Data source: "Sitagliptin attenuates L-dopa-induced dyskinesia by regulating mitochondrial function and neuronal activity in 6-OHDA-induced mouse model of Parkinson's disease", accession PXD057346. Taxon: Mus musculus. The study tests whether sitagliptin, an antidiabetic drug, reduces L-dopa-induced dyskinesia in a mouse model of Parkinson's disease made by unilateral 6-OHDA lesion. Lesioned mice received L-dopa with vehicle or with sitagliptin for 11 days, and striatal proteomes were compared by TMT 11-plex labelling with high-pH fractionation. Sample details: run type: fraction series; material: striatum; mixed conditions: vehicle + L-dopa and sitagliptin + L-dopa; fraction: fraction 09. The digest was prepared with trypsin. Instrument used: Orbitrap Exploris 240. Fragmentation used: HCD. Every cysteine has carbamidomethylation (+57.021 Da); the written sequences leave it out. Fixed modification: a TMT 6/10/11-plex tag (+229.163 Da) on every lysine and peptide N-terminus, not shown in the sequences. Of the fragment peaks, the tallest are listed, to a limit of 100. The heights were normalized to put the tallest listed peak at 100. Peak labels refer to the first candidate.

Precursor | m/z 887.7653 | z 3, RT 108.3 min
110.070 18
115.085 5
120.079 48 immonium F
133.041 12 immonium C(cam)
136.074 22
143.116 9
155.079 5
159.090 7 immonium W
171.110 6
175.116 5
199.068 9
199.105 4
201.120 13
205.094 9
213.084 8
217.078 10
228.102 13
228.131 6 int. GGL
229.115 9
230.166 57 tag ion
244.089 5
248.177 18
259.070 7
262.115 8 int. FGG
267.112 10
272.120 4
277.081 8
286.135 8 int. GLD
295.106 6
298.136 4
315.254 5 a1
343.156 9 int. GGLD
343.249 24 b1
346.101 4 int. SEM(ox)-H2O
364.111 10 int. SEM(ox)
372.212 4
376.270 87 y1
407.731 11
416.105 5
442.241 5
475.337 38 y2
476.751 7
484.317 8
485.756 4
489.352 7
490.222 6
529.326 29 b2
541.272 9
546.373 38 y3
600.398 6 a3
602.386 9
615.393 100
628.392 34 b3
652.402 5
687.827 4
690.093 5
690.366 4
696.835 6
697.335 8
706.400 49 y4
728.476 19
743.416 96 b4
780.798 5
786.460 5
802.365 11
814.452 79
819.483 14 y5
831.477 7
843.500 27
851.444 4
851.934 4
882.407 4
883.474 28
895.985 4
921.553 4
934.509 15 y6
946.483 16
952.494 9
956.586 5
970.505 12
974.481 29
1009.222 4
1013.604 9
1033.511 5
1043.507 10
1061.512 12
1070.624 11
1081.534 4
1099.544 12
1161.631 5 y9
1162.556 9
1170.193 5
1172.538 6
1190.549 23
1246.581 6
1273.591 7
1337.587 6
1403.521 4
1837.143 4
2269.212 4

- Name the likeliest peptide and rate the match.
  LWVDSCSEM(ox)FGGLDICAVK (99%)

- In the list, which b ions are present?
  b1, b2, b3 and b4.

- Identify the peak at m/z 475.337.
  The annotation at m/z 475.337 is y2, which stands for the last 2 residues (VK), charge 1+.

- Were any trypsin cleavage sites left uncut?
  No missed sites.